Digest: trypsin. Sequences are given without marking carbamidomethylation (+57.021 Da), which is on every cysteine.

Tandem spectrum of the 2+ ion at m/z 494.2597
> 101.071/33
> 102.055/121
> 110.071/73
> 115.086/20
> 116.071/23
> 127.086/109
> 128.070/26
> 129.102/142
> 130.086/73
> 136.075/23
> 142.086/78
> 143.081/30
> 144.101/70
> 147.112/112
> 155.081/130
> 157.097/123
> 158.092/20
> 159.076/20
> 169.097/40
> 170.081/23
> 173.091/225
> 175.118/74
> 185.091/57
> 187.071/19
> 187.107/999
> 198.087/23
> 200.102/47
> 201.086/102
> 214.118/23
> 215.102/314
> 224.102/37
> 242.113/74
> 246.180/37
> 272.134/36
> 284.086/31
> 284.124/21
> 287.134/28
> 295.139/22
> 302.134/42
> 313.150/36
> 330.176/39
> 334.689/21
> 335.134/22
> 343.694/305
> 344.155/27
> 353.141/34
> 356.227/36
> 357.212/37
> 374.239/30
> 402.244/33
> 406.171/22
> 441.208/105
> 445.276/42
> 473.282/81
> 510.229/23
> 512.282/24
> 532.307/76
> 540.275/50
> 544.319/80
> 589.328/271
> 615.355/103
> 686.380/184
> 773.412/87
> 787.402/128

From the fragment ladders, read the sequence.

The 2+ precursor at m/z 494.2597 corresponds to a neutral mass of 986.505 Da.

From a start of water plus a proton (19.018), the y ions read from the C-terminal end:
y1 147.112: +128.094 = K
y2 246.180: +99.068 = V
y3 374.239: +128.059 = Q
y4 445.276: +71.037 = A
y5 532.307: +87.031 = S
y6 589.328: +57.021 = G
y7 686.380: +97.052 = P
y8 773.412: +87.032 = S
From the end of the y ladder to the whole peptide (MH+): 214.10 = possibly D + V

b ions: N-terminus first, starting mass one proton (1.007):
b2 215.102: +214.095 = possibly D + V
b3 302.134: +87.032 = S

Sequence with mass gaps: [214.095 Da]SPGSAQVK.

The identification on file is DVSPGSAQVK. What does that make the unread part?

214.095 Da is DV, whose residues add up to 214.095.
Its calculated mass is 986.503 Da, and the precursor gives 986.505.

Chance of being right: 0.99
Identified fragments:
- Q immonium, 101.071
- internal PG-CO, 127.086
- y(1)-H2O, 129.102
- y(1)-NH3, 130.086
- y(1), 147.112
- internal PG, 155.081
- internal SP-CO, 157.097
- internal SA, 159.076
- internal SP, 185.091
- a(2), 187.107
- internal AQ, 200.102
- b(2), 215.102
- internal SPG-H2O, 224.102
- internal SPG, 242.113
- y(2), 246.180
- b(3)-H2O, 284.124
- internal SAQ, 287.134
- b(3), 302.134
- internal PGSA, 313.150
- y(7)-H2O++, 334.689
- y(7)++, 343.694
- internal GSAQ, 344.155
- y(3)-H2O, 356.227
- y(3)-NH3, 357.212
- y(3), 374.239
- internal PGSAQ, 441.208
- y(4), 445.276
- y(5), 532.307
- internal PGSAQV, 540.275
- y(6), 589.328
- y(7), 686.380
- y(8), 773.412